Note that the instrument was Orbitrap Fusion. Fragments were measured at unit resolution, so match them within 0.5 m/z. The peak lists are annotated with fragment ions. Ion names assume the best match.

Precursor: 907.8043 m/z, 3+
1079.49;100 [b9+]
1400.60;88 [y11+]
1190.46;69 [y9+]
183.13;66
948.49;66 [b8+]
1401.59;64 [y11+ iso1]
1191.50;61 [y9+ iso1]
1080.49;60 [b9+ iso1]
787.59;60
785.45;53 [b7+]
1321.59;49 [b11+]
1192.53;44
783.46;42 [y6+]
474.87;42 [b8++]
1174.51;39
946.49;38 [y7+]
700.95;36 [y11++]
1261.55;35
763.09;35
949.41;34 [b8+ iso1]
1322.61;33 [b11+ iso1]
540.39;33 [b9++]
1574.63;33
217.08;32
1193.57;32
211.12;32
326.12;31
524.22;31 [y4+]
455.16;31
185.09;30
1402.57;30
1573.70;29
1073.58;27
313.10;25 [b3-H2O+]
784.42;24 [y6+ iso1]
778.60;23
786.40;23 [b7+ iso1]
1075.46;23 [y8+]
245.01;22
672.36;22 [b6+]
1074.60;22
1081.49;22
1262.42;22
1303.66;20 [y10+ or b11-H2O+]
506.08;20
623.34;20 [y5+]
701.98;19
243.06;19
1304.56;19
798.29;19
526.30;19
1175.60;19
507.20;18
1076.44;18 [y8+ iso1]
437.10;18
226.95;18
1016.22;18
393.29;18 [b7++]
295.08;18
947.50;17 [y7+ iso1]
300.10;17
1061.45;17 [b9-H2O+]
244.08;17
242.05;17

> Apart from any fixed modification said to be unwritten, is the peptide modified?
Yes, the peptide bears a heavy SILAC label on K1, carbamidomethylation on C17 and a heavy SILAC label on K22.

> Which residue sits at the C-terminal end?
K, that is, lysine.

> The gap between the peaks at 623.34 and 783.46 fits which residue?
A difference of 160.12 is observed; it matches cysteine (C) with carbamidomethylation, residue mass 160.03.

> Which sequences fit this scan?
K[Label:13C(6)15N(2)]HGLEVIYMIEPIDEYC[Carbamidomethyl]VQQLK[Label:13C(6)15N(2)] (99%)

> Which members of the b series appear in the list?
b6, b7, b8, b9 and b11.

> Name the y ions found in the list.
y4, y5, y6, y7, y8, y9 and y11.